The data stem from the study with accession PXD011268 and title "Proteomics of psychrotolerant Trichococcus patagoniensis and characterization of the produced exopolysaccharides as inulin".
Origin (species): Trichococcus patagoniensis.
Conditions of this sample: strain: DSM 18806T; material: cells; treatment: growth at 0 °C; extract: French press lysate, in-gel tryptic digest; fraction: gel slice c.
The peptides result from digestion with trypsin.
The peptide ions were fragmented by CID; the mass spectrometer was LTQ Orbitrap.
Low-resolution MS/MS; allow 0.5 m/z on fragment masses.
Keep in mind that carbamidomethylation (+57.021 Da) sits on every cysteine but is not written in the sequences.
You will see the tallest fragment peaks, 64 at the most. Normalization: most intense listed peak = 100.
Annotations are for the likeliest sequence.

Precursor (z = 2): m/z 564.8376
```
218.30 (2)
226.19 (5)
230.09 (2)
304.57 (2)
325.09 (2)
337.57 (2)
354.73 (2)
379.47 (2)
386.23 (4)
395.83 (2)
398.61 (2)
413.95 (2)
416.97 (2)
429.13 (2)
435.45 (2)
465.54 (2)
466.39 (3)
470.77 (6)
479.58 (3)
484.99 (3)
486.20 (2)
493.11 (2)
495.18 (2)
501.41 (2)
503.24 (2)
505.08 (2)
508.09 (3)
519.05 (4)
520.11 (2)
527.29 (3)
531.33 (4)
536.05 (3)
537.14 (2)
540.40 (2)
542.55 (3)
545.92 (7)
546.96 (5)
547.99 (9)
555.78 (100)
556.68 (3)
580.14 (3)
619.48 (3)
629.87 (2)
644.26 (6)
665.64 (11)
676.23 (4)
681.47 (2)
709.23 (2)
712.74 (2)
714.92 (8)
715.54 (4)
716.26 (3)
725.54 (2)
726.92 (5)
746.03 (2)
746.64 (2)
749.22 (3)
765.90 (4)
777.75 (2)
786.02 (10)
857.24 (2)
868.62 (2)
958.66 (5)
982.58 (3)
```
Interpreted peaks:
531.33: y5
644.26: y6
786.02: y8
982.58: b11
325.09: b4-H2O
580.14: b7-H2O
709.23: b8-H2O
386.23: a5
555.78: parent-H2O^2
Proposed sequence: LGTAAAIEALAK (confidence 99%)
Formula: C50H89N13O16 | Calculated monoisotopic mass: 1127.6550 Da | Precursor error: +5.0 ppm | Matched intensity: 44% | Cleavages seen: 4 of 11 | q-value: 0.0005 | Protein: 3-dehydroquinate synthase (aroB, A0A2T5IN18) | Location: 286-297 | Organism: Trichococcus patagoniensis | Observed mass: 1127.661 Da